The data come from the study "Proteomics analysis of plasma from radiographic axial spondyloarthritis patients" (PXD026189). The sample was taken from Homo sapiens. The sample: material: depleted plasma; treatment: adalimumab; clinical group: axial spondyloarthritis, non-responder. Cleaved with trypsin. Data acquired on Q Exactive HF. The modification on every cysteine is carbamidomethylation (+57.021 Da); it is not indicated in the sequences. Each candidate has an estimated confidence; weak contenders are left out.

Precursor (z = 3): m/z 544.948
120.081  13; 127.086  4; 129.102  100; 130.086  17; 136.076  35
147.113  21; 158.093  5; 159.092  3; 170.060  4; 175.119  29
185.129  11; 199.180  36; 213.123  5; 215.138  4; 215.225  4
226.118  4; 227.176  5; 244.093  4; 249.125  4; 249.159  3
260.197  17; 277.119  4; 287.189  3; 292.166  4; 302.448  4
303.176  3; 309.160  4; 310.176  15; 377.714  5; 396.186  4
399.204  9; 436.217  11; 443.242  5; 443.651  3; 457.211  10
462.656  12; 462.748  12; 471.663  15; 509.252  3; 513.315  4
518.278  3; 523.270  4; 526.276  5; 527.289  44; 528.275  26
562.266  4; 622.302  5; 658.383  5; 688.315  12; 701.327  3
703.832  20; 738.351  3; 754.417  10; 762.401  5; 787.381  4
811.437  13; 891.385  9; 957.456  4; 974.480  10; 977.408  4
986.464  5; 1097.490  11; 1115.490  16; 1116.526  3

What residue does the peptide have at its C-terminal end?
Lysine, K.

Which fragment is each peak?
147.113 → y1 +K
310.176 → y2 +Y
436.217 → y6^2
986.464 → y7 +N[Deamidated]
1115.490 → y8 +E
622.302 → y9^2 +K
703.832 → y10^2 +Y
227.176 → b2 +II
762.401 → b6
129.102 → y1-H2O
130.086 → y1-NH3
292.166 → y2-H2O
1097.490 → y8-H2O
199.180 → a2
120.081 → immonium F
136.076 → immonium Y

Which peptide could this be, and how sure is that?
IIYKEN[Deamidated]ERFQ[Deamidated]YK 99%

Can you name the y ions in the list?
y1, y2, y6, y7, y8, y9 and y10.

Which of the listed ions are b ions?
b2 and b6.

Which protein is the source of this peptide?
Complement factor H (CFH, P08603), residues 225 to 236.